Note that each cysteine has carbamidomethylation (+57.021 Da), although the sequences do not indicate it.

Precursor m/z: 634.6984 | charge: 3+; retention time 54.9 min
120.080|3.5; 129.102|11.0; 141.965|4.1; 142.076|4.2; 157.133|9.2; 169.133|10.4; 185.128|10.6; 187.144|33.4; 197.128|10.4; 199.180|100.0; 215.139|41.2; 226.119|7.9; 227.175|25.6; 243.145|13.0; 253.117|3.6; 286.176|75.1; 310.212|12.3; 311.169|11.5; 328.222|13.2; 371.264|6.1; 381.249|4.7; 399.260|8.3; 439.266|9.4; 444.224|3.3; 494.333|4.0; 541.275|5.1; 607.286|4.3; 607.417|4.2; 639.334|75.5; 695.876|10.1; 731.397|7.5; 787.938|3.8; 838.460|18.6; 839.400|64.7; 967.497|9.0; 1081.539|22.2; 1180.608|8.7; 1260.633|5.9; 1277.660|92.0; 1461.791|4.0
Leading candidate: LITLAIPVNKPGRFESF (99%)
Mods: none; Backbone bonds with an ion: 10 of 16; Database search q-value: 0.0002
Matched peaks:
m/z 253.117: y2 +SF
m/z 839.400: y7
m/z 967.497: y8 +K
m/z 1081.539: y9 +N
m/z 541.275: y9++
m/z 1180.608: y10 +V
m/z 1277.660: y11 +P
m/z 639.334: y11++
m/z 695.876: y12++ +I
m/z 1461.791: y13 +A
m/z 731.397: y13++
m/z 787.938: y14++ +L
m/z 838.460: y15++ +T
m/z 227.175: b2 +LI
m/z 328.222: b3 +T
m/z 1260.633: y11-NH3
m/z 310.212: b3-H2O
m/z 494.333: b5-H2O
m/z 607.417: b6-H2O
m/z 199.180: a2
m/z 157.133: int(LA-CO)
m/z 169.133: int(PV-CO)
m/z 185.128: int(LA)
m/z 187.144: int(IT-CO)
m/z 197.128: int(PV)
m/z 215.139: int(IT)
m/z 243.145: int(NK)
m/z 286.176: int(TLA)
m/z 311.169: int(PVN)
m/z 381.249: int(AIPV)
m/z 399.260: int(ITLA)
m/z 439.266: int(PVNK)
m/z 120.080: immonium F

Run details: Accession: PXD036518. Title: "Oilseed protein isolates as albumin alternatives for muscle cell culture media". The study tests bulk oilseed protein isolates from rapeseed, cottonseed and soybean as cheap replacements for recombinant albumin in serum-free media for bovine muscle stem cells. The isolates were characterized by shotgun proteomics to relate their protein composition to their function in culture. Sample conditions: organism: Glycine max; material: soybean protein isolate; extract: alkaline extraction, acid precipitation, soluble at pH 7.2, ultrafiltration 3 kDa. Proteolysis: trypsin. Recorded with HCD fragmentation (instrument: Orbitrap Exploris 480).